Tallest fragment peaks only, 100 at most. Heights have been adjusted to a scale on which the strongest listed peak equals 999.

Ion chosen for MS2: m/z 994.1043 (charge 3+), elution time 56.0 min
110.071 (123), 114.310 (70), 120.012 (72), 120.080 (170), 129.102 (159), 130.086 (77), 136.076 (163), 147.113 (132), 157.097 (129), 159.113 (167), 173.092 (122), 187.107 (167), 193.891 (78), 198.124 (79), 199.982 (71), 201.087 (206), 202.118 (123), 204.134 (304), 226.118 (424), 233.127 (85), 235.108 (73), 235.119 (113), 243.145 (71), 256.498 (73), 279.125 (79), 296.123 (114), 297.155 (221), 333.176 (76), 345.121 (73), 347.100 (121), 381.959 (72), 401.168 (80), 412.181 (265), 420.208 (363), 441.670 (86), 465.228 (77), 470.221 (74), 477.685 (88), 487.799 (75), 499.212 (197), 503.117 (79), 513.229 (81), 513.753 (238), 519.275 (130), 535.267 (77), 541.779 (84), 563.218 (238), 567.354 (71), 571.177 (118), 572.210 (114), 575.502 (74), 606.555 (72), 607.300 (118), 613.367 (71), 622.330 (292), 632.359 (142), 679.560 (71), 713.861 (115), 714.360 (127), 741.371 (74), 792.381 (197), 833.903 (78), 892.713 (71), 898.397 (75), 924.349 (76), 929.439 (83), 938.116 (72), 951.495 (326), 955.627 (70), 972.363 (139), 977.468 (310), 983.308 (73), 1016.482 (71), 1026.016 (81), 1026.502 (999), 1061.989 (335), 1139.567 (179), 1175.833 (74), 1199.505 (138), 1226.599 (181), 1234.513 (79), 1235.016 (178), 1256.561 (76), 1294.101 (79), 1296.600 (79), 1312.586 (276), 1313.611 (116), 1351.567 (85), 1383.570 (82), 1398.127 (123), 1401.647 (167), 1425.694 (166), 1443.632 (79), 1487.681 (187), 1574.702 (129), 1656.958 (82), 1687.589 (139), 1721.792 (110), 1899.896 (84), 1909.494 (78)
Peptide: AESPQADC(cam)PSESFSSSSSLPHC(cam)LVSEGK
Confidence: near certain, 99%
PTMs: carbamidomethylation on C8 and carbamidomethylation on C22 | Formula: C122H190N34O49S2 | Matched intensity: 37% | Cleavages seen: 13 of 27 | Protein: Ankyrin-2 (ANK2, Q01484) | Protein's organism: Homo sapiens | Stretches of unproven order: A1-E2, P4-Q5, A6-S12, F13-L19
Labelled peaks: 147.113 -> y1, 204.134 -> y2, 333.176 -> y3, 420.208 -> y4, 519.275 -> y5, 632.359 -> y6, 792.381 -> y7, 929.439 -> y8, 465.228 -> y8++, 1026.502 -> y9, 513.753 -> y9++, 1721.792 -> y16, 898.397 -> y25+++, 201.087 -> b2, 513.229 -> b5, 129.102 -> y1-H2O, 130.086 -> y1-NH3, 187.107 -> y2-NH3, 173.092 -> a2, 297.155 -> PQA internal, 345.121 -> C(cam)PS internal, 347.100 -> ADC(cam) internal, 401.168 -> PSES internal, 412.181 -> PQAD internal, 572.210 -> PQADC(cam) internal, 607.300 -> PHC(cam)LV internal, 110.071 -> immonium H, 120.080 -> immonium F

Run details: Species of origin: Homo sapiens. Experimental condition: clinical group: histologically normal; time: adult; material: retina; extract: basic reversed-phase peptide fractionation; method: basic reversed-phase fractionation, LTQ Orbitrap Elite; fraction: 05. Enzyme: trypsin. The fragments were produced by HCD.